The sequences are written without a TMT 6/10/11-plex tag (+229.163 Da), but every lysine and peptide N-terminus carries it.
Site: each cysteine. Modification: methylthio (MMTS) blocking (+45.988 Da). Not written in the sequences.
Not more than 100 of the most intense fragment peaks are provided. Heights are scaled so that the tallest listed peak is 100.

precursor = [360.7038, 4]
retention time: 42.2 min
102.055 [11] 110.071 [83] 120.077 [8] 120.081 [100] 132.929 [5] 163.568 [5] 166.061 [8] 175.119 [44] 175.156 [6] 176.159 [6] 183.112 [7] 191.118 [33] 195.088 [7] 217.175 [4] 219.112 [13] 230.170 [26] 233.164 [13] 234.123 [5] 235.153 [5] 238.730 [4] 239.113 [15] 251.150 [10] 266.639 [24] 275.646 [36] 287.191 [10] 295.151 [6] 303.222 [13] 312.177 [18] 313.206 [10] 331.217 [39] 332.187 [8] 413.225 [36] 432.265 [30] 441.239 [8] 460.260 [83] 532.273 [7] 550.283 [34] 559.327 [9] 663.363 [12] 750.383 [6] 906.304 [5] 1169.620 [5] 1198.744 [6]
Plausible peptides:
  TEVAFLHTHR: confident
Error: -1.6 ppm | Share of listed intensity explained: 85% | Backbone bonds with an ion: 8 of 9 | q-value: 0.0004 | From protein: Myomesin-3 (MYOM3, G1SRL1) | Precursor neutral mass: 1438.786 Da
Fragment assignments: Imm-E 102.055; Imm-H 110.071; Imm-F 120.081; y1 175.119; internal AF-CO 191.118; internal AF 219.112; tag ion 230.170; internal HT 239.113; internal LH 251.150; y4-H2O 2+ 266.639; y4 2+ 275.646; y2-NH3 295.151; a1 303.222; y2 312.177; b1 331.217; y5 2+ 332.187; y3 413.225; a2 432.265; y7 2+ 441.239; b2 460.260; y4-H2O 532.273; y4 550.283; b3 559.327; y5 663.363

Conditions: Organism(s): Oryctolagus cuniculus. Conditions of this sample: strain: New Zealand White; material: left ventricular myocardium; tmt channels: daunorubicin-treated and saline control, 3 animals each. Digest: trypsin. Spectra were acquired by HCD fragmentation; the instrument was Q Exactive.